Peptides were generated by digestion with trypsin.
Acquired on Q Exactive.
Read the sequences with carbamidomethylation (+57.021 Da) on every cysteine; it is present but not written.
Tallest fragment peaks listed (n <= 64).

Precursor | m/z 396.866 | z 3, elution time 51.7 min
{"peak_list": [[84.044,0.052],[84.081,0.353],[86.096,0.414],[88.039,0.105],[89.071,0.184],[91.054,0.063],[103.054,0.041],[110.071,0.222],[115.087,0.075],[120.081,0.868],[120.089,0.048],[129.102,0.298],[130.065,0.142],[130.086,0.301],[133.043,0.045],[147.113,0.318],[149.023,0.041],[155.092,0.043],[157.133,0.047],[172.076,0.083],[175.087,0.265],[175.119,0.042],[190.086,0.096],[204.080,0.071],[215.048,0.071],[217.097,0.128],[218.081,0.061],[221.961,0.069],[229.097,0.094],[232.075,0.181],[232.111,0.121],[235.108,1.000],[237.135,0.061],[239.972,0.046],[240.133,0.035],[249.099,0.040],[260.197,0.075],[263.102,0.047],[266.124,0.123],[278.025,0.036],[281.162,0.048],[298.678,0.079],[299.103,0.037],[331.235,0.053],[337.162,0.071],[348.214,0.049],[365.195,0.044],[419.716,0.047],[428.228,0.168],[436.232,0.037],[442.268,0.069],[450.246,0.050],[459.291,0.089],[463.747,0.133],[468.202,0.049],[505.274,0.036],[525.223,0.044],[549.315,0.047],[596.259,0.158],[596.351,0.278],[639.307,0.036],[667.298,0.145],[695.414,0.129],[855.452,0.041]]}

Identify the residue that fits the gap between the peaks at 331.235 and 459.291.
With a residue mass of 128.059, glutamine (Q) matches the gap of 128.056.

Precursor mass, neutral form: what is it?
Result 1187.576 Da; calc: (m/z − 1.00728) × 3.

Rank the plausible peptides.
DFACVHQALK
Probability correct: 99%

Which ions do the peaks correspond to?
Q-NH3 immonium = 84.044, K-NH3 immonium = 84.081, L/I immonium = 86.096, a(1) = 88.039, H immonium = 110.071, F immonium = 120.081, y(1)-H2O = 129.102, y(1)-NH3 = 130.086, C(cam) immonium = 133.043, y(1) = 147.113, internal AC-CO = 204.080, internal AC = 232.075, a(2) = 235.108, internal VH = 237.135, y(2) = 260.197, b(2) = 263.102, internal HQ = 266.124, y(5)++ = 298.678, y(3) = 331.235, internal HQA = 337.162, y(6)++ = 348.214, internal VHQ = 365.195, y(7)-NH3++ = 419.716, y(7)++ = 428.228, internal VHQA = 436.232, y(4)-NH3 = 442.268, internal HQAL = 450.246, y(4) = 459.291, y(8)++ = 463.747, internal ACVH = 468.202, internal CVHQ = 525.223, y(5) = 596.351, y(6) = 695.414, y(7) = 855.452

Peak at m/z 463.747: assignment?
That peak, m/z 463.747, is y(8)++: the last 8 residues (ACVHQALK), charge 2+.

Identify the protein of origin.
Plasma protease C1 inhibitor (Serping1, P97290), residues 207 to 216.